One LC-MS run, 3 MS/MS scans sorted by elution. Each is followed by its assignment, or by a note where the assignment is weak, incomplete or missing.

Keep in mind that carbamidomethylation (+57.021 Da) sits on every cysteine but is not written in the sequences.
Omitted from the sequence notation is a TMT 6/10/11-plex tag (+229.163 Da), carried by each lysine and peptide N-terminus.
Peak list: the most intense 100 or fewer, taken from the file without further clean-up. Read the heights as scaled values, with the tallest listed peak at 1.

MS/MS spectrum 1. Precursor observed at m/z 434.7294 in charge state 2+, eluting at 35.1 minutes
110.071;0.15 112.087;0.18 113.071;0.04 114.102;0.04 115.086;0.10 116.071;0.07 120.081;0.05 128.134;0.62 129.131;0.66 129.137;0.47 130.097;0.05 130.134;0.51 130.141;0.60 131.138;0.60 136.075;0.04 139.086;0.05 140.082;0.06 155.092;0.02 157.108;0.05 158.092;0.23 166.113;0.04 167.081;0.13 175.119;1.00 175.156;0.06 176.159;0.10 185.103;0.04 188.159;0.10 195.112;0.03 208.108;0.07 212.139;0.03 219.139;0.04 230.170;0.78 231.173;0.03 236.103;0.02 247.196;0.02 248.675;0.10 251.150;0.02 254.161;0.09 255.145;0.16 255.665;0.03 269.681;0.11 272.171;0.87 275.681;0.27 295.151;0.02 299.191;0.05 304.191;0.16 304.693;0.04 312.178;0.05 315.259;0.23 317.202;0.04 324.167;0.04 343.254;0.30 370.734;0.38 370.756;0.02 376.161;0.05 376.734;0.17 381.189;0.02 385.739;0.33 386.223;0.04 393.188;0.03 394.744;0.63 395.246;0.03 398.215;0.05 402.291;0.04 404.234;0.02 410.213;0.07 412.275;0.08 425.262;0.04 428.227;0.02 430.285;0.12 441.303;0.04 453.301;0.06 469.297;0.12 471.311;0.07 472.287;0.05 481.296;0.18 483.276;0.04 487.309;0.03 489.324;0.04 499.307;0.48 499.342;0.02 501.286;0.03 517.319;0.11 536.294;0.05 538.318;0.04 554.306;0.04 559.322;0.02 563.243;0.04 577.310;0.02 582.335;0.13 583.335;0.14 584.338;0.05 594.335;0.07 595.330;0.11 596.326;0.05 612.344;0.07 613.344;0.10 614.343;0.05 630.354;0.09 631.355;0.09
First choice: unidentified

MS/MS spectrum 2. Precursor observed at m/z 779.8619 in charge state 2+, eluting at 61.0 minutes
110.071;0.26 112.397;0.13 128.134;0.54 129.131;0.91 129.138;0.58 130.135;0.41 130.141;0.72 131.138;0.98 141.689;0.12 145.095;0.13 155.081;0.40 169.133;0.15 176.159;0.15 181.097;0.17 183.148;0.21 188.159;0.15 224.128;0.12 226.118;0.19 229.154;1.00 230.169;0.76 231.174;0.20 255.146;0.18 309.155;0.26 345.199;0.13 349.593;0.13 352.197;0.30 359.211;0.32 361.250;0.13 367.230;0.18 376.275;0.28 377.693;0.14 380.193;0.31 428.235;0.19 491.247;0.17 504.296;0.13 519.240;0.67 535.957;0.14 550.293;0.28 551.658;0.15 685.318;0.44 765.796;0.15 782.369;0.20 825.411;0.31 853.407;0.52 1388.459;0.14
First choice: unassigned

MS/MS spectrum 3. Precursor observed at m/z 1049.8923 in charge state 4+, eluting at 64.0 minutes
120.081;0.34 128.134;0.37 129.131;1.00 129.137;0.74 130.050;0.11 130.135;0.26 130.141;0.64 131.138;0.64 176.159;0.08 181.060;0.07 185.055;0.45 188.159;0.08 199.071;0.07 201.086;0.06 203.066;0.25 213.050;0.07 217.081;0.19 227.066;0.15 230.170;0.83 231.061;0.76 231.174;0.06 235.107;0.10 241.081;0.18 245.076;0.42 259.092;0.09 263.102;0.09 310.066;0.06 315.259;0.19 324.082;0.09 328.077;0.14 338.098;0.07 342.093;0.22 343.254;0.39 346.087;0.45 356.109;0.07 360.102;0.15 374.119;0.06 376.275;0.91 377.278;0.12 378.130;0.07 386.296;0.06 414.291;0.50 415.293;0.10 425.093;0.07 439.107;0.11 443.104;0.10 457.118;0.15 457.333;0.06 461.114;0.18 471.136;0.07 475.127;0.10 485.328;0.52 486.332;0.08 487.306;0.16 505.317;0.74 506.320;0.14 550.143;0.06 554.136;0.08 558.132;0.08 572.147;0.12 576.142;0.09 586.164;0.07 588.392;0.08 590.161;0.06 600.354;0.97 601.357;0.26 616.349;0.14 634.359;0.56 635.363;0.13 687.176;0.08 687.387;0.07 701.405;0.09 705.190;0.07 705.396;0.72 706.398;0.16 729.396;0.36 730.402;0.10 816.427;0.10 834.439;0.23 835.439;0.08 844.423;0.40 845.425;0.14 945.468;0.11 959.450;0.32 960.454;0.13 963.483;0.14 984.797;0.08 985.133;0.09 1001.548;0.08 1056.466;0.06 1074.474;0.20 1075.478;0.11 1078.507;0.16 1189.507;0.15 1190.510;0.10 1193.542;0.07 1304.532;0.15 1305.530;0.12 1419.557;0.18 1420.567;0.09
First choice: not identified

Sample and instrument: The sample was prepared from Homo sapiens. Phosphoproteomics of three human biliary tract cancer cell lines treated briefly with the LAT1 inhibitor JPH203 versus untreated controls. Cells were treated for 15 or 30 minutes to find immediate phosphorylation signaling changes. Experimental condition: material: biliary tract cancer cells; strain: KKU-100; time: 30 min; extract: Fe(III)-IMAC phosphopeptide enrichment. Digest: trypsin. The measurements were made on Q Exactive.